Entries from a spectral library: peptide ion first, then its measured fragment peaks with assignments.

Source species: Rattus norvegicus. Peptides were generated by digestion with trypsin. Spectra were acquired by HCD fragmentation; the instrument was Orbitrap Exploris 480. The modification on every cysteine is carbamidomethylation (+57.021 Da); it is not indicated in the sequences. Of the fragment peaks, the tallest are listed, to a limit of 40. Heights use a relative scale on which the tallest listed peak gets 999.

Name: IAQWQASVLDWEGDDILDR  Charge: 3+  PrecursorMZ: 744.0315
803.389;999 y7
932.435;471 y8
159.092;417 imm W
631.342;206 y5
557.367;174
516.316;173 y4
1233.527;164 y10
175.119;152 y1
1118.506;143 y9
746.369;118 y6
130.065;113
866.454;112 b8-H2O
403.229;106 y3
313.188;105 b3
914.432;101 y8-H2O
627.326;100 b5
499.268;99 b4
1234.551;98
767.379;88 b7-H2O
274.118;84
315.147;80 int. QW
692.405;78
136.076;73
884.468;73 b8
1346.618;70 y11
1347.640;66
698.360;64 b6
826.540;64
185.128;60 b2
157.133;57 a2
1071.625;55
1112.580;55 b10
785.409;54 b7
514.244;53 int. AQWQ
120.081;48
290.143;48 y2
737.336;47
768.370;47 b7-NH3
849.421;47
200.103;46 int. AQ
Reliability: high, 99%

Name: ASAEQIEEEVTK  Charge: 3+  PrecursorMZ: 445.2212
768.434;999
734.359;571 y6
605.319;518 y5
681.406;518
371.239;464
623.313;304
136.076;300
197.129;293
682.397;246
487.210;244 b5
248.161;226 y2
259.091;225
241.083;224
260.197;207
931.505;200
359.156;186 b4
173.128;177
716.343;177 y6-H2O
606.307;174
476.268;174 y4
588.389;170
175.119;164
847.426;161 y7
775.456;155
715.437;153
536.281;146
717.338;135 y6-NH3
664.364;131
422.245;130
201.125;124
802.459;123
787.374;118
958.470;117 y8-NH3
358.562;116
601.401;116
722.383;115
329.145;114 int. AEQ
387.556;108
698.340;107
469.205;106 b5-H2O
Reliability: high, 99%

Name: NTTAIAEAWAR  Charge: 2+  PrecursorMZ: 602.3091
703.352;999 y6
816.435;731 y7
887.472;727 y8
988.522;698 y9
120.081;425
632.319;361 y5
216.098;337 b2
503.273;330 y4
871.492;217
299.134;200 b3-H2O
370.174;160 b4-H2O
903.428;160
176.107;153
127.050;145
941.425;140
1125.544;137
976.500;135
188.103;125 a2
697.323;125
221.129;117
136.076;107
872.481;106
272.125;99 int. AEA
227.102;92
702.332;92
110.071;84
927.446;84
171.076;83
567.271;83
175.119;81 y1
831.383;74
198.089;73 b2-H2O
119.081;73
829.431;73
129.102;71
262.086;70
525.286;67
281.124;67
943.442;66
661.340;65
Reliability: high, 99%